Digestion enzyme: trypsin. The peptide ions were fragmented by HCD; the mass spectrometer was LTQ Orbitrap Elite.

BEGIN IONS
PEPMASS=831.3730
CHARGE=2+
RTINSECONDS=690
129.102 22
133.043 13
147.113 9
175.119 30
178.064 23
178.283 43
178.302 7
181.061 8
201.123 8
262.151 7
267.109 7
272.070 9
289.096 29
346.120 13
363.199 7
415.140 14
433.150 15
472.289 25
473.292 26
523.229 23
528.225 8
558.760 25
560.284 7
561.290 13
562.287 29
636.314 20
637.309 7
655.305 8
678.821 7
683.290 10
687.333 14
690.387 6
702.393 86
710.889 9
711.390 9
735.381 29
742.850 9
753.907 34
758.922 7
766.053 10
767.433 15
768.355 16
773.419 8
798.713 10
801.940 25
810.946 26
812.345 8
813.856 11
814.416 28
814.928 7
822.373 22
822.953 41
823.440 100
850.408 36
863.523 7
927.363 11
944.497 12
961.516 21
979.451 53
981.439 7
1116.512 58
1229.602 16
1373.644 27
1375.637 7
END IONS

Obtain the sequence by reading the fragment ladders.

The precursor ion (m/z 831.3730, charge 2+) has a neutral mass of 1660.731 Da.

y ladder from the C-terminus, baseline water + proton = 19.018:
y1 175.119: +156.101 = R
y2 262.151: +87.032 = S
y3 363.199: +101.048 = T
y4 523.229: +160.030 = C(+57.02)
y5 636.314: +113.085 = L/I
y6 735.381: +99.067 = V
y7 850.408: +115.027 = D
y8 979.451: +129.043 = E
y9 1116.512: +137.061 = H
y10 1229.602: +113.090 = L/I
y12 1373.644: +144.042 = a gap that fits G + S (order open)
From the end of the y ladder to the whole peptide (MH+): 288.09 = a gap that fits C(+57.02) + Q (order open)

With a proton (1.007) as the starting point, the b ladder from the N-terminus reads:
b2 289.096: +288.089 = a gap that fits C(+57.02) + Q (order open)
b3 346.120: +57.024 = G
b4 433.150: +87.030 = S
b6 683.290: +250.140 = a gap that fits H + L/I (order open)
b8 927.363: +244.073 = a gap that fits D + E, or M(+15.99) + P (order open)

Partial sequence: [gap 288.089]GSLHEDVLC(cam)TSR. I and L are not distinguished.

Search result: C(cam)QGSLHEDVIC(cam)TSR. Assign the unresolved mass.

C(cam)Q weighs 288.089, for the gap of 288.089.
Whole peptide: calculated 1660.730 Da, measured 1660.731.

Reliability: high, 99%
Assigned peaks: 133.043 (a1), 175.119 (y1), 201.123 (internal SL), 262.151 (y2), 267.109 (internal HE), 272.070 (b2-NH3), 289.096 (b2), 346.120 (b3), 363.199 (y3), 415.140 (b4-H2O), 433.150 (b4), 523.229 (y4), 528.225 (b5-H2O), 558.760 (y9^2), 636.314 (y5), 678.821 (y12-NH3^2), 683.290 (b6), 687.333 (y12^2), 735.381 (y6), 742.850 (y13-NH3^2), 822.373 (precursor-H2O^2), 850.408 (y7), 927.363 (b8), 979.451 (y8), 1116.512 (y9), 1229.602 (y10), 1373.644 (y12)